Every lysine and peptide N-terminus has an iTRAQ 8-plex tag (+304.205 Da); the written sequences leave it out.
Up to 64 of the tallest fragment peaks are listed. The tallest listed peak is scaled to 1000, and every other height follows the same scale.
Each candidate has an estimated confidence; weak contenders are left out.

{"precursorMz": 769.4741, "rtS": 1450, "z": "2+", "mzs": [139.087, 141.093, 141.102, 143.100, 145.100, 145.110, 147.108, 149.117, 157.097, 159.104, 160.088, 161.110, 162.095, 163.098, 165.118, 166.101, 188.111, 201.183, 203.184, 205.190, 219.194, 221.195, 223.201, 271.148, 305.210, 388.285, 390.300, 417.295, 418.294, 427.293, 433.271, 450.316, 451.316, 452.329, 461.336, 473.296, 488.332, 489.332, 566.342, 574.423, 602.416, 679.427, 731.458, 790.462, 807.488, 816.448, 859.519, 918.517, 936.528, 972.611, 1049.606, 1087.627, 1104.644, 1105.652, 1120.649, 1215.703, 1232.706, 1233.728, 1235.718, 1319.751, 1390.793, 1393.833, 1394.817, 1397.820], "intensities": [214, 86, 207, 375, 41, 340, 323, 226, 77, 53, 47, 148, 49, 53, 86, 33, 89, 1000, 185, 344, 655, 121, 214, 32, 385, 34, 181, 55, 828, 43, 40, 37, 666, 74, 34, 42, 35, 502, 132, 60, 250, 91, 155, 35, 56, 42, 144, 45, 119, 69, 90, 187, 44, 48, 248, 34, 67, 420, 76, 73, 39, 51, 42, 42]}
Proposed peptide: IAIEQLDK, 0.99
Mods: only the fixed ones; Error: -0.0 ppm; Explained intensity: 40%; Neutral mass: 1536.934 Da
Ion assignments: 451.316 (y1 +K), 566.342 (y2 +D), 679.427 (y3 +L), 807.488 (y4 +Q), 936.528 (y5 +E), 1049.606 (y6 +I), 1120.649 (y7 +A), 418.294 (b1 +I), 489.332 (b2 +A), 602.416 (b3 +I), 731.458 (b4 +E), 859.519 (b5 +Q), 1087.627 (b7 +LD), 790.462 (y4-NH3), 918.517 (y5-H2O), 390.300 (a1), 461.336 (a2), 574.423 (a3), 305.210 (cleaved tag)

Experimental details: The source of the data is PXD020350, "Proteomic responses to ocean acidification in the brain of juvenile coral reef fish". The sample was taken from Acanthochromis polyacanthus. The study examines how elevated CO2 (short-term, long-term developmental and inter-generational exposure) affects the brain proteome of 5-week-old juvenile spiny damselfish whose parents were either behaviourally sensitive or tolerant to elevated CO2. Pools of three brains per treatment and parental phenotype were labelled with iTRAQ 8-plex, giving two experiments (two family lines) each mixing four CO2 treatments for two parental phenotypes. The sample: material: whole brain; time: juvenile, 5 weeks old; extract: protein, tryptic peptides, SCX fractionated; mixed channels: control and elevated CO2 (short-term, long-term, inter-generational) for sensitive and tolerant parental phenotypes. Peptides were generated by digestion with trypsin. Spectra were acquired on Q Exactive HF.